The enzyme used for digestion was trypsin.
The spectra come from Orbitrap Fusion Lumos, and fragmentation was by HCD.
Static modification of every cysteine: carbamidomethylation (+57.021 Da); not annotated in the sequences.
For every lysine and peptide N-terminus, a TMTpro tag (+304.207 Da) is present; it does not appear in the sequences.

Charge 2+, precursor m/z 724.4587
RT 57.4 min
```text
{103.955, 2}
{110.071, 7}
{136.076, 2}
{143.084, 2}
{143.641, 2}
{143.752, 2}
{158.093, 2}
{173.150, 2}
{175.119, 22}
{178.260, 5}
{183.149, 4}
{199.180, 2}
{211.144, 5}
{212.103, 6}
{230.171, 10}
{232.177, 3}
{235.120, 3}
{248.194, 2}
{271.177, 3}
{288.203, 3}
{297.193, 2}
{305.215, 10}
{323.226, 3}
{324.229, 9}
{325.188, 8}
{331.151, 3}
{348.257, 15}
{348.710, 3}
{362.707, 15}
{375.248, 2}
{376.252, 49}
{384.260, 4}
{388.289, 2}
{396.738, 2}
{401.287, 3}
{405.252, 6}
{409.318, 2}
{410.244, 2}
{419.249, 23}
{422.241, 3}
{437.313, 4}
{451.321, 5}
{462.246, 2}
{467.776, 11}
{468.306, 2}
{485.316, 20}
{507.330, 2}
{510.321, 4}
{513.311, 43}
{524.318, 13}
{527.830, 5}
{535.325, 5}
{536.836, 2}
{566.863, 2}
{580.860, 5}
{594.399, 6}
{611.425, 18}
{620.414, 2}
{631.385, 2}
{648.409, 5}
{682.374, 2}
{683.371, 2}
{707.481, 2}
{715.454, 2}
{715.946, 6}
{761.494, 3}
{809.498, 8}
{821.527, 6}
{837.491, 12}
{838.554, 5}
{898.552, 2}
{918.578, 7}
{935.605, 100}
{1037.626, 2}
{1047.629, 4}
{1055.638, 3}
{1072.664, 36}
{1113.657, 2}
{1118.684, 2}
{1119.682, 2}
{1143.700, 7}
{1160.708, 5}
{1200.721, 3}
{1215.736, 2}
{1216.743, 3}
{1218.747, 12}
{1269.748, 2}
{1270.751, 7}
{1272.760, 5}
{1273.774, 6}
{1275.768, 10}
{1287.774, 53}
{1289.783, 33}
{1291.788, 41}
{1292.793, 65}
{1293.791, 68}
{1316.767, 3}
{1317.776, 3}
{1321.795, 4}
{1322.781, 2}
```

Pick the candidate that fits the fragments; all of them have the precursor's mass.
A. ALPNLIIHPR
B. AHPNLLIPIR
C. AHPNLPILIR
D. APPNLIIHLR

Answer: C
Ion matches (b and y): 5 for A, 15 for B, 18 for C and 8 for D.

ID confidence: 0.99
Peak identities:
mz,ion
110.071,H immonium
158.093,y1-NH3
175.119,y1
183.149,internal LP-CO
211.144,internal LP
212.103,internal PN
235.120,internal HP
271.177,y2-NH3
288.203,y2
305.215,whole tag
324.229,internal LPI
325.188,internal PNL
348.257,a1
376.252,b1
384.260,y3-NH3
401.287,y3
410.244,b5-H2O^2+
419.249,b5^2+
422.241,internal PNLP
437.313,internal LPIL
462.246,internal HPNL
467.776,b6^2+
468.306,y8^2+
485.316,a2
513.311,b2
524.318,b7^2+
535.325,internal PNLPI
536.836,y9^2+
580.860,b8^2+
594.399,y5-NH3
611.425,y5
648.409,internal PNLPIL
707.481,y6-NH3
715.454,prec-H2O^2+
715.946,prec-NH3^2+
809.498,a5
821.527,y7-NH3
837.491,b5
838.554,y7
918.578,y8-NH3
935.605,y8
1047.629,b7
1055.638,y9-NH3
1072.664,y9
1160.708,b8